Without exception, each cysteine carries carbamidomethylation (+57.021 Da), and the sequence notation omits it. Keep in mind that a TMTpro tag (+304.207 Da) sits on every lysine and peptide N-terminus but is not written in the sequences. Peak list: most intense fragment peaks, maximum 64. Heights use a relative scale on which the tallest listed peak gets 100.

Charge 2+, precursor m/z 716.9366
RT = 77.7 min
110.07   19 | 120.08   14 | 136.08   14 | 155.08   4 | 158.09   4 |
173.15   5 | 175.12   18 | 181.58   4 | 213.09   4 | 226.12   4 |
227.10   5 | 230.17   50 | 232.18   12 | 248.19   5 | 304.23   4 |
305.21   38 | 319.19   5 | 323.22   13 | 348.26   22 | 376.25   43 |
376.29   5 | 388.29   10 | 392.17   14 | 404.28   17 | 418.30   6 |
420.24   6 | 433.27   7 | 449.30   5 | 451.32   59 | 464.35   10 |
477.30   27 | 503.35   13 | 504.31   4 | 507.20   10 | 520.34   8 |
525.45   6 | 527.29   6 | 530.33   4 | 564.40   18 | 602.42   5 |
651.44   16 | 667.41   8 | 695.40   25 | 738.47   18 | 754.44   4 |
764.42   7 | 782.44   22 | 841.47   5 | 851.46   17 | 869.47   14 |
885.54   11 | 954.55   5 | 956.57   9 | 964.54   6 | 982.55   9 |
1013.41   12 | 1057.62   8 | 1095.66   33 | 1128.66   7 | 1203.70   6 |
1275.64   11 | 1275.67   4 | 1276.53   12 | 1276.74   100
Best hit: ATAFSSLK - almost certain
Modified residues: only the fixed ones | Chemical formula: C53[13C]14H111N11[15N]4O18 | Monoisotopic mass: 1431.8583 Da | Explained intensity: 47% | Bond coverage: 7 of 7 | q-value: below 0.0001
Peak annotations:
imm. F 120.08
intact tag 305.21
a1 348.26
b1 376.25
a2 449.30
y1 451.32
b2 477.30
a3 520.34
b3-H2O 530.33
y2 564.40
y3 651.44
a4 667.41
b4 695.40
y4 738.47
a5 754.44
b5-H2O 764.42
b5 782.44
a6 841.47
b6-H2O 851.46
b6 869.47
y5 885.54
a7 954.55
y6 956.57
b7-H2O 964.54
b7 982.55
y7 1057.62

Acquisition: Sample source (organism): Mus musculus. The sample: material: chondrocytes; extract: total protein (unenriched); fraction: 05. Peptides were produced with trypsin as the protease. The instrument used was Orbitrap Fusion Lumos.